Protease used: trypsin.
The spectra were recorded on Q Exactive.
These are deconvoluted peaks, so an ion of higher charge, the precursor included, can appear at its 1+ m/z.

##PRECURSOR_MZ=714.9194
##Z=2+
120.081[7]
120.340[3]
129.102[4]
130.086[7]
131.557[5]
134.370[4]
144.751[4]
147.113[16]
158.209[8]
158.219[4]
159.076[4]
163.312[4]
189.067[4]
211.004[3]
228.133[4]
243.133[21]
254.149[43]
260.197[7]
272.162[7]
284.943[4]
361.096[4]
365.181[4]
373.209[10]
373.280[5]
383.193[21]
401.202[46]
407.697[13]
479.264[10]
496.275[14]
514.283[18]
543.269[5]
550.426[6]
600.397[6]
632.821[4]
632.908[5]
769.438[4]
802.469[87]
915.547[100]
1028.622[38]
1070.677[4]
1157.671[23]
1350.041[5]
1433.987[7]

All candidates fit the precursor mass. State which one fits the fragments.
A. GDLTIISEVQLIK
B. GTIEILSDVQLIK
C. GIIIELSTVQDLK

B; GTIEILSDVQLIK. Matched b and y fragment ions: 4 for A, 12 for B and 2 for C.

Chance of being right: 99%
Identified fragments: 147.113 [y1 +K]; 260.197 [y2 +I]; 373.280 [y3 +L]; 600.397 [y5 +VQ]; 802.469 [y7 +SD]; 915.547 [y8 +L]; 1028.622 [y9 +I]; 1157.671 [y10 +E]; 159.076 [b2 +GT]; 272.162 [b3 +I]; 401.202 [b4 +E]; 514.283 [b5 +I]; 129.102 [y1-18]; 130.086 [y1-17]; 254.149 [b3-18]; 383.193 [b4-18]; 496.275 [b5-18]; 373.209 [a4]; 228.133 [int. VQ]; 243.133 [int. IE]